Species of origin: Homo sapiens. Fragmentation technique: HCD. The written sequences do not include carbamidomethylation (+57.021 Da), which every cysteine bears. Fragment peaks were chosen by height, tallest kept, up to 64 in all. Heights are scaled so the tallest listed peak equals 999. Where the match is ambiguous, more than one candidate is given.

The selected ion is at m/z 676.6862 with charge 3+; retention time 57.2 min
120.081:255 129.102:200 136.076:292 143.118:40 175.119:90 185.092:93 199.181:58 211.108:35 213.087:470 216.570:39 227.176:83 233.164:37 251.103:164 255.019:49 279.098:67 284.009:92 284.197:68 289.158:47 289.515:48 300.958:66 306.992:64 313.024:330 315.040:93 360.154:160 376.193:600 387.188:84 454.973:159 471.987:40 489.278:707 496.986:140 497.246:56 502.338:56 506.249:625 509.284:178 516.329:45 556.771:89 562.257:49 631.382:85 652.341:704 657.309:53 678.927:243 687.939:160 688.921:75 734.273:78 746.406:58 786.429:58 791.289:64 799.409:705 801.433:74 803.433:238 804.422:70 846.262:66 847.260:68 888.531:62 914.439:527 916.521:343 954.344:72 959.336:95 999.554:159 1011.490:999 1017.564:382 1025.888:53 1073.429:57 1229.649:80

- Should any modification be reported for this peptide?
  No.

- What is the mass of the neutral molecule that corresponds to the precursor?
  That works out to 2027.037 Da: (m/z − 1.00728) × 3.

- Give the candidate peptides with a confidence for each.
  * KLIFEDGLTPDFYLSNR	firm, 99%

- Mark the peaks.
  {"1011.490": "y8", "489.278": "y4", "799.409": "y6", "652.341": "y5", "506.249": "y8²⁺", "376.193": "y3", "914.439": "y7", "213.087": "internal-PD", "1017.564": "b9", "916.521": "b8", "136.076": "imm Y", "120.081": "imm F", "803.433": "b7", "509.284": "b9²⁺", "360.154": "internal-PDF", "999.554": "b9-H2O", "185.092": "internal-PD-CO", "175.119": "y1", "556.771": "y9²⁺", "631.382": "b5", "387.188": "internal-DGLT", "227.176": "internal-LI", "1229.649": "b11", "746.406": "b6", "199.181": "internal-LI-CO", "502.338": "b4", "497.246": "y8-H2O²⁺", "289.158": "y2"}

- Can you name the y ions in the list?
  y1, y2, y3, y4, y5, y6, y7, y8 and y9.